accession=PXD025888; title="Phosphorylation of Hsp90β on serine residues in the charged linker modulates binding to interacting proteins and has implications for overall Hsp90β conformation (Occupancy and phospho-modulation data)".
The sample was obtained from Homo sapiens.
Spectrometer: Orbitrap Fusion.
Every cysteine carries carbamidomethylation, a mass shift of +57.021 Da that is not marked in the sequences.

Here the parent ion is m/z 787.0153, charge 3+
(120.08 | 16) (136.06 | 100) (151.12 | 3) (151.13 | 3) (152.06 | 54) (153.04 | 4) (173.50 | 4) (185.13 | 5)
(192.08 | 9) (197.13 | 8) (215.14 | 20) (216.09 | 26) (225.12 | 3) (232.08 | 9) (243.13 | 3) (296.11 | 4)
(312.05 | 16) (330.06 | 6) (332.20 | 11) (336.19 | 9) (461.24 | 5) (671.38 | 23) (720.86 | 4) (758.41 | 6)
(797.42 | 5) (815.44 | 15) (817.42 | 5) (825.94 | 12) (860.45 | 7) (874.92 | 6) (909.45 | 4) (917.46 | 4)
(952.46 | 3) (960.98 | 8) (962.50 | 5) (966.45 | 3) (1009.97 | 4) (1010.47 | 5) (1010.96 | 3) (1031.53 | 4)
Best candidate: ELSNS[Phospho]PLR[Label:13C(6)15N(4)]ENS[Phospho]FGSPLEFR[Label:13C(6)15N(4)] (firm, 98%)
Matched intensity: 38%
Protein's organism: Homo sapiens
Measured neutral mass: 2358.024 Da
Fragment matches:
mz,ion
671.38,y5
215.14,a2
120.08,imm. F
815.44,y7
825.94,y14-H3PO4++
332.20,y2
336.19,y5++
758.41,y6
874.92,y14++
962.50,y8
1010.47,y17-H3PO4++ M+1
797.42,y7-H2O
461.24,y3
185.13,y1
720.86,y12-H3PO4++
1031.53,y9-H3PO4
1009.97,y17-H3PO4++
225.12,b2-H2O
243.13,b2
1010.96,y17-H3PO4++ M+2
966.45,y16-H3PO4++